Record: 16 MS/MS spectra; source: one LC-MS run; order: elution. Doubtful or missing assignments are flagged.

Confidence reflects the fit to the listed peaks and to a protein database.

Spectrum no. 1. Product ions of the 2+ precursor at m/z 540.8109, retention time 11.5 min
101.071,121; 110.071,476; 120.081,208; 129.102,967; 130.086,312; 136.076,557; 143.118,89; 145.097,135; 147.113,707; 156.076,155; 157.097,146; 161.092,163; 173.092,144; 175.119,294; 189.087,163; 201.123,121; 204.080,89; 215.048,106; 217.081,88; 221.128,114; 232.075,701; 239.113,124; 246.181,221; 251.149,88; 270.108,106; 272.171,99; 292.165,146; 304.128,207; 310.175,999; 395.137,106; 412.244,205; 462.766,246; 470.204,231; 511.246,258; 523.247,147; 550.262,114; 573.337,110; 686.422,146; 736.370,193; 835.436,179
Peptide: GVTHLNNVVK
Estimated confidence: confident, 99%
Modifications: none
Peak annotations:
- a2, 129.102
- y1, 147.113
- immonium H, 110.071
- y1-NH3, 130.086
- y8++, 462.766
- y2, 246.181
- y7++, 412.244
- b7, 736.370
- b8, 835.436
- y6, 686.422
- b2, 157.097
- y5, 573.337

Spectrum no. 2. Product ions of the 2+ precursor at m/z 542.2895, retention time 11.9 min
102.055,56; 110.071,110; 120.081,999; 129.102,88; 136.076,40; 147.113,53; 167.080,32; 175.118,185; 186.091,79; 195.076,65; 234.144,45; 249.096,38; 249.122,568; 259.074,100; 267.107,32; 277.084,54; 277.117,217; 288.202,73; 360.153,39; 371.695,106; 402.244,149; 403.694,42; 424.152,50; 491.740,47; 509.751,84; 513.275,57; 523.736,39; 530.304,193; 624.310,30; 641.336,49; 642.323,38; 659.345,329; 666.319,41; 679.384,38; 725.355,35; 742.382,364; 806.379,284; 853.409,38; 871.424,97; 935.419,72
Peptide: [Acetyl]-SHQTVALASK
Estimated confidence: possible, 60%
Alternative assignments: KFFMQNLR [unlikely, 15%]
The evidence is split between these peptides.
Peak annotations under the best match:
- immonium H, 110.071
- y1-H2O, 129.102
- a1, 102.055
- y1, 147.113
- y2, 234.144
- b6, 666.319
- b2-H2O, 249.096
- b2, 267.107

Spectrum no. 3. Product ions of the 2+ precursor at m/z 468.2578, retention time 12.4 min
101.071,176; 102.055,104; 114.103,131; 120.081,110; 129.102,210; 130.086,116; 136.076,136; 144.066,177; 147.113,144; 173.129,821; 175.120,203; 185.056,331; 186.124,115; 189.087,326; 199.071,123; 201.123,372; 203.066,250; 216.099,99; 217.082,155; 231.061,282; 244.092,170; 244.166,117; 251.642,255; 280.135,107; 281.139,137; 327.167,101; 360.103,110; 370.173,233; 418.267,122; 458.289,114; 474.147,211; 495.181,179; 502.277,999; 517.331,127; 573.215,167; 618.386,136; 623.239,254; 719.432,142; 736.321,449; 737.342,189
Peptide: DTTTVSLAK
Estimated confidence: confident, 99%
Modifications: none
Peak annotations:
- y2-NH3, 201.123
- a2, 189.087
- y1-H2O, 129.102
- b2, 217.082
- y1, 147.113
- y7, 719.432
- y6, 618.386
- y5, 517.331
- b2-H2O, 199.071
- y4, 418.267
- y1-NH3, 130.086

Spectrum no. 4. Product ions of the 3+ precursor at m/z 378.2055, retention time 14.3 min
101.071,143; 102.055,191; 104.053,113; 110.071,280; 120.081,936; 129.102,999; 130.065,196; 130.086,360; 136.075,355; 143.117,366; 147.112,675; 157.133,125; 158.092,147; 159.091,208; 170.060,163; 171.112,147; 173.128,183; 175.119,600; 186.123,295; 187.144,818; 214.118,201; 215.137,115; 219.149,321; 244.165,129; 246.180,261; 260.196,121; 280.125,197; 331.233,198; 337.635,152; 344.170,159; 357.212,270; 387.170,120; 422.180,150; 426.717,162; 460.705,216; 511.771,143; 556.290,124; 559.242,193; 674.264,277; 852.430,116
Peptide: KIWNDTEVK
Estimated confidence: probable, 90%
Modifications: none
Peak annotations:
- y1-H2O, 129.102
- y1, 147.112
- y1-NH3, 130.086
- y3-H2O, 357.212
- y2, 246.180
- immonium W, 159.091
- immonium E, 102.055
- y6-H2O++, 344.170

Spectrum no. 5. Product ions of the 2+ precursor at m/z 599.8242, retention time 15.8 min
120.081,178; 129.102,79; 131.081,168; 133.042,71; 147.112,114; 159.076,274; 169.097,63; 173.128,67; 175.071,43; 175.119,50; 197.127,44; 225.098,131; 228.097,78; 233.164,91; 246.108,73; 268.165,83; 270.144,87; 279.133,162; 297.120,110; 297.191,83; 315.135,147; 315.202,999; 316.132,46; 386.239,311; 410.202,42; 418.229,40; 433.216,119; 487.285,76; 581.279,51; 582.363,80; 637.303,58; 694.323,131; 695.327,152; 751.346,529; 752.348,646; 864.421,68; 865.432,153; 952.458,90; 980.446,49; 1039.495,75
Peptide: SHVENLATLSK
Estimated confidence: possible, 60%
Peak annotations:
- b2, 225.098
- y1, 147.112
- y1-H2O, 129.102

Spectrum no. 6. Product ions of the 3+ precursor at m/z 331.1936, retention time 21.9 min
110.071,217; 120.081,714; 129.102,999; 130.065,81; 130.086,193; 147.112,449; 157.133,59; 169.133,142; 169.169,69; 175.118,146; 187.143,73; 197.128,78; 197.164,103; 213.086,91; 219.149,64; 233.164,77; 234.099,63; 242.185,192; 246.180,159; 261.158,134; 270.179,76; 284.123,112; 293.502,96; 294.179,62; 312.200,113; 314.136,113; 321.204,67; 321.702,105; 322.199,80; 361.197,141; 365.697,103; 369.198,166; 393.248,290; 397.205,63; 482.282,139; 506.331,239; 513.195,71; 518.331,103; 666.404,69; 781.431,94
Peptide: IPDALLGHR
Estimated confidence: probable, 90%
Modifications: none
Peak annotations:
- immonium H, 110.071
- y3, 369.198
- y1, 175.118
- y4, 482.282
- y7, 781.431
- y6, 666.404
- b4, 397.205

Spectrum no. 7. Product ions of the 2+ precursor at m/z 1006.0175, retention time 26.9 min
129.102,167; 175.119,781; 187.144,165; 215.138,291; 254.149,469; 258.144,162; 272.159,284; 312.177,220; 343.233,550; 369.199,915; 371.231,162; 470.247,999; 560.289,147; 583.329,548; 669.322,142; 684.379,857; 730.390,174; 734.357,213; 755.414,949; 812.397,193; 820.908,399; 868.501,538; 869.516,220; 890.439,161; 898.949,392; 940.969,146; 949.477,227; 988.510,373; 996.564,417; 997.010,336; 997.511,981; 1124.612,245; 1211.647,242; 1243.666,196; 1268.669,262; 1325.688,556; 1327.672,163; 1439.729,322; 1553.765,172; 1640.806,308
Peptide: ITGVSNNGGSQQLATLTGHR
Estimated confidence: confident, 99%
Modifications: none
Peak annotations:
- y4, 470.247
- precursor-NH3++, 997.511
- y7, 755.414
- y3, 369.199
- y6, 684.379
- y1, 175.119
- y13, 1325.688
- a4, 343.233
- y5, 583.329
- y8, 868.501
- b3-H2O, 254.149
- y9, 996.564
- y16++, 820.908
- y18++, 898.949
- precursor-H2O++, 997.010
- y14, 1439.729
- y16, 1640.806
- b2, 215.138
- b3, 272.159
- y12, 1268.669
- y10, 1124.612
- y11, 1211.647
- y19++, 949.477
- y2, 312.177
- y16-NH3++, 812.397
- y15, 1553.765
- a2, 187.144
- int TGV, 258.144
- b4, 371.231
- y18-NH3++, 890.439
- y19-NH3++, 940.969
- b7-NH3, 669.322

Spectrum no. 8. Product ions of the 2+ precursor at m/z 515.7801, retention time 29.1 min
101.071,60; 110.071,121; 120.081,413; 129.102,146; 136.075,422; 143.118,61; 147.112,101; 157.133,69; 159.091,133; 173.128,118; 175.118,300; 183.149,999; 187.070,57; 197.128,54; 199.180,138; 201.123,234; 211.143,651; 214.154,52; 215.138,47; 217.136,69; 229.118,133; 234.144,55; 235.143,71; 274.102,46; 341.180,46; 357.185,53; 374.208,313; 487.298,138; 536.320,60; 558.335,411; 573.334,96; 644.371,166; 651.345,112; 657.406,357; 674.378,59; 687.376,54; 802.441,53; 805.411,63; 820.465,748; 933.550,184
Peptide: ADSIAAVIDR
Estimated confidence: probable, 90%
Modifications: none
Peak annotations:
- y1, 175.118
- y6, 644.371
- y5, 573.334
- b2, 187.070
- b3, 274.102

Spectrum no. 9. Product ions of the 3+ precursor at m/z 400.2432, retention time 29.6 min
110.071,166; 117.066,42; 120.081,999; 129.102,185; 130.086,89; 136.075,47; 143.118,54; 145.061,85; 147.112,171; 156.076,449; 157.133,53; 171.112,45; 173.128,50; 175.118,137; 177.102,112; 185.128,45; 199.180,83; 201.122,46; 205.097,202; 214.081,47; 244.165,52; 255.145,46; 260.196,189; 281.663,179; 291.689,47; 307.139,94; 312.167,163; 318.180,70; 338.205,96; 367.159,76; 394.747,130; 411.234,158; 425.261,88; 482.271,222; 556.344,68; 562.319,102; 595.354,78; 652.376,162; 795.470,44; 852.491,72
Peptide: SGLRPVTIDLK
Estimated confidence: probable, 90%
Modifications: none
Peak annotations:
- y2, 260.196
- y1-H2O, 129.102
- y1, 147.112
- y1-NH3, 130.086
- b2, 145.061
- y10++, 556.344
- a2, 117.066

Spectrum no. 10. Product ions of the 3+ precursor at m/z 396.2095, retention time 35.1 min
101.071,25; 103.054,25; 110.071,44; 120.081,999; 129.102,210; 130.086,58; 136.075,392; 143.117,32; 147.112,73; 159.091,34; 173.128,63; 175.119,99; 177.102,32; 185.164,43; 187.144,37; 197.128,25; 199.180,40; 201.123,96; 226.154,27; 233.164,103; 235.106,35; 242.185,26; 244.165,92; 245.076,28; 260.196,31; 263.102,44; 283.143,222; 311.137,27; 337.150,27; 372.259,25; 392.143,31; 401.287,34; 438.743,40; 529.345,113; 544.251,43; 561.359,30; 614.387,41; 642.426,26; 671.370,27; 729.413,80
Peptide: FYFDELKPK
Estimated confidence: confident, 99%
Modifications: none
Peak annotations:
- immonium F, 120.081
- immonium Y, 136.075
- a2, 283.143
- y1-H2O, 129.102
- y2, 244.165
- y6, 729.413
- y1, 147.112
- y1-NH3, 130.086
- int FD, 263.102
- y5, 614.387
- y7++, 438.743
- int FD-CO, 235.106
- int FDE, 392.143
- int DE, 245.076
- y2-H2O, 226.154
- b2, 311.137
- int LK, 242.185
- y3, 372.259

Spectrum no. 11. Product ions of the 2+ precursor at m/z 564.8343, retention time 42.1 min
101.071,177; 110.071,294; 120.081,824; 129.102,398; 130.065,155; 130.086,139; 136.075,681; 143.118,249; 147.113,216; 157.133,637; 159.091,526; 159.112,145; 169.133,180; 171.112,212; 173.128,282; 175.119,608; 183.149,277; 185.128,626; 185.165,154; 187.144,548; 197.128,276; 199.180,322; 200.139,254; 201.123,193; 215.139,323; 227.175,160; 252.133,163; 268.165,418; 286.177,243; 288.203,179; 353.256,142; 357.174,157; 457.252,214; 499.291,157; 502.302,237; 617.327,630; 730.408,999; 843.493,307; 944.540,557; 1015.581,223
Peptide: IATIIDEVVR
Estimated confidence: confident, 99%
Modifications: none
Peak annotations:
- y6, 730.408
- a2, 157.133
- y5, 617.327
- b2, 185.128
- y1, 175.119
- y8, 944.540
- int TI-CO, 187.144
- b3-H2O, 268.165
- int TI, 215.139
- int II-CO, 199.180
- y7, 843.493
- int TI-H2O, 197.128
- b3, 286.177
- y4, 502.302
- y9, 1015.581
- int II, 227.175
- y9-H2O++, 499.291

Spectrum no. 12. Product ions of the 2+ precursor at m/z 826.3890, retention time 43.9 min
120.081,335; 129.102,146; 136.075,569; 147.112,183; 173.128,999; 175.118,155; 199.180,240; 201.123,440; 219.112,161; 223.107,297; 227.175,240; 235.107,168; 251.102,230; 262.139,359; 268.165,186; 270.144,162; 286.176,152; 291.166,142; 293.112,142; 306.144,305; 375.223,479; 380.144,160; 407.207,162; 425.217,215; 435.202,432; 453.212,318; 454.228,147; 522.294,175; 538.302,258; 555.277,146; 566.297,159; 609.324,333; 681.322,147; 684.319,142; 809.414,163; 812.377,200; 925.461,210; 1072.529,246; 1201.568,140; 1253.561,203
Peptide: SISYEFLQETYGSK
Estimated confidence: probable, 90%
Modifications: none
Peak annotations:
- a2, 173.128
- immonium Y, 136.075
- b2, 201.123
- immonium F, 120.081
- int SY-CO, 223.107
- y9, 1072.529
- int SY, 251.102
- y8, 925.461
- y7, 812.377
- y1, 147.112
- b3-H2O, 270.144
- int SYE, 380.144
- y4, 454.228
- y1-H2O, 129.102
- y5, 555.277
- int YE, 293.112
- y6, 684.319
- y3, 291.166
- y10, 1201.568

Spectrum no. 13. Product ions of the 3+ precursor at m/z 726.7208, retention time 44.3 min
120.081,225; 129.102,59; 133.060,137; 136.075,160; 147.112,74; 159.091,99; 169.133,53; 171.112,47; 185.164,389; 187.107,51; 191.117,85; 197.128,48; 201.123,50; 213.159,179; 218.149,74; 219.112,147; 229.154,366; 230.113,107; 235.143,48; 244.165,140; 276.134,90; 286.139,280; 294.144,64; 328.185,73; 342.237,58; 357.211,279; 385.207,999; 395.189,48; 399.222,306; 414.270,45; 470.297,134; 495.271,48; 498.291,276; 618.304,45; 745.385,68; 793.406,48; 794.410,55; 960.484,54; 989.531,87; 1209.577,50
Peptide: VLGSVTDLALDNSVENGHLPK
Estimated confidence: probable, 90%
Modifications: none
Peak annotations:
- a2, 185.164
- b4, 357.211
- b2, 213.159
- y2, 244.165
- y1, 147.112
- y14-NH3++, 745.385
- y1-H2O, 129.102
- y7, 794.410
- y11, 1209.577

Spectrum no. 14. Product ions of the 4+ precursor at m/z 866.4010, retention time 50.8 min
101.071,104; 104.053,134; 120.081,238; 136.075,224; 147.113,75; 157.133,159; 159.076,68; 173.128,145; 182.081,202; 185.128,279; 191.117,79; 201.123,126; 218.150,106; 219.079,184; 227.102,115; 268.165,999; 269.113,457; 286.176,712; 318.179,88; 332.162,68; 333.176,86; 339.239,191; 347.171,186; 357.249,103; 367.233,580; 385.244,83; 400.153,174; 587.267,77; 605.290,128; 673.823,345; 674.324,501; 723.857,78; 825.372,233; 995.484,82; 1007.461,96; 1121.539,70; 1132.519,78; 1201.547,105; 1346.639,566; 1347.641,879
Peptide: AFQLYDSGIFDGSC[Carbamidomethyl]GTQLDHGVVAVGYGTENGK
Estimated confidence: possible, 60%
Peak annotations:
- immonium F, 120.081
- b7, 825.372
- immonium Y, 136.075
- b3, 347.171
- y6, 605.290
- immonium Q, 101.071
- y3, 318.179
- b9, 995.484
- a2, 191.117
- y1, 147.113

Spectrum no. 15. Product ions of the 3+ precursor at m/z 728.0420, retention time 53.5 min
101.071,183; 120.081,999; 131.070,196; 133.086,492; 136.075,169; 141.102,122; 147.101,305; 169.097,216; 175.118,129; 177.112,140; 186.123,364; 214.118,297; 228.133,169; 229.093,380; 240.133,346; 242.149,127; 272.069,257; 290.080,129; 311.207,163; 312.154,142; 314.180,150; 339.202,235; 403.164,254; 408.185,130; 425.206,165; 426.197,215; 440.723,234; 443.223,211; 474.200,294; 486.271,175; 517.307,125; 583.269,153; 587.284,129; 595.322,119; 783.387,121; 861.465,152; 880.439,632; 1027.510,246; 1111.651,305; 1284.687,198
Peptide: GGNLTPAAVFVQFPSLSAYDK
Estimated confidence: probable, 90%
Modifications: none
Peak annotations:
- immonium F, 120.081
- y8, 880.439
- b3, 229.093
- int PAA, 240.133
- y9, 1027.510
- int PAAV, 339.202
- y8++, 440.723
- int PA, 169.097
- b5-NH3, 426.197
- b5, 443.223
- immonium Q, 101.071
- int PAAVF, 486.271
- int NL, 228.133
- immonium Y, 136.075
- y3, 425.206
- y5, 583.269
- int AAV, 242.149
- int PA-CO, 141.102
- y7, 783.387

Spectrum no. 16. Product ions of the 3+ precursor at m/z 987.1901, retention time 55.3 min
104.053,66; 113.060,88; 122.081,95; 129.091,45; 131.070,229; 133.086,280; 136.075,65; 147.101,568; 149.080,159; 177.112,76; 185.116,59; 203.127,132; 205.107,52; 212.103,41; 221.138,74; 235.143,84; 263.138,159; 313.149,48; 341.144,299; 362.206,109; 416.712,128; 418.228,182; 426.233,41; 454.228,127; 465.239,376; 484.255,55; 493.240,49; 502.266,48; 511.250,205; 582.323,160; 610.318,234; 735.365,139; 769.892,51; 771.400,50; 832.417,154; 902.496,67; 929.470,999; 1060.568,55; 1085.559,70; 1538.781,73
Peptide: YVVVSASTIASMLVPGGELGVPPPGYPSSK
Estimated confidence: probable, 90%
Modifications: none
Peak annotations:
- y9, 929.470
- y9++, 465.239
- int PGGE, 341.144
- int PGGELG, 511.250
- y4, 418.228
- b2, 263.138
- y8, 832.417
- y7, 735.365
- y8++, 416.712
- int PGGEL, 454.228
- b3, 362.206
- a2, 235.143
- y16, 1538.781
- y11, 1085.559
- b9-H2O, 902.496
- immonium M, 104.053
- immonium Y, 136.075
- b11-H2O, 1060.568
- y16++, 769.892
- int PGG, 212.103

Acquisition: Organism(s): Arabidopsis thaliana. Sample details: material: anthers; time: flower stage 12-15; genotype: wild type; extract: anti-FLAG immunoprecipitation. Enzyme used for proteolysis: trypsin. Instrument: LTQ, HCD.